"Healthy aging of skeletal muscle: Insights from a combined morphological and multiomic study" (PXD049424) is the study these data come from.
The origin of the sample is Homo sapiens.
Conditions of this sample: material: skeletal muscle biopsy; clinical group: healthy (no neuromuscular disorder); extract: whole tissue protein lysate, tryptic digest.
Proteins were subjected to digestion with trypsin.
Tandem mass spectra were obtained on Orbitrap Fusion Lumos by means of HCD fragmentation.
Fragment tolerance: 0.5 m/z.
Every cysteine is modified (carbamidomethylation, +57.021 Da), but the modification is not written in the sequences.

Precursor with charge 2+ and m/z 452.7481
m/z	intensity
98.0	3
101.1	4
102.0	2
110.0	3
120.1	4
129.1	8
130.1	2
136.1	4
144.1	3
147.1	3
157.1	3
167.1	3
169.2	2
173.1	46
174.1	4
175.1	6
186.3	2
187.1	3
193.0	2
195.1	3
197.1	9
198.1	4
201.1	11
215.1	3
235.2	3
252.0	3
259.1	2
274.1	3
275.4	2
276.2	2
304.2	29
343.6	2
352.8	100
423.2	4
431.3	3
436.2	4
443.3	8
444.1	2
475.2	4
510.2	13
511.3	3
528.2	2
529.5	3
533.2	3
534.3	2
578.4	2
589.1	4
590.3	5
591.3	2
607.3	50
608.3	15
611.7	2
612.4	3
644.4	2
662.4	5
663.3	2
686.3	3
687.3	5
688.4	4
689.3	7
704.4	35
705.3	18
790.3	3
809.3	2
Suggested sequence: TVPPSFTR
Conf.: 99%
Competing matches: none in contention
Mods: none
Elemental formula: C41H65N11O12
Explained intensity: 71%
Backbone bonds with an ion: 6 of 7
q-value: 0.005
Protein: Titin (TTN, Q8WZ42)
Residues: 8606-8613
Precursor neutral mass: 903.482 Da
Order not shown by the fragments: T1-V2
Peak labels: 175.1 y1; 276.2 y2; 423.2 y3; 510.2 y4; 607.3 y5; 304.2 y5++; 704.4 y6; 352.8 y6++; 201.1 b2; 157.1 y1-H2O; 259.1 y2-NH3; 590.3 y5-NH3; 686.3 y6-H2O; 687.3 y6-NH3; 173.1 a2; 120.1 Imm-F; 511.3 y4 M+1; 591.3 y5-NH3 M+1; 608.3 y5 M+1; 705.3 y6 M+1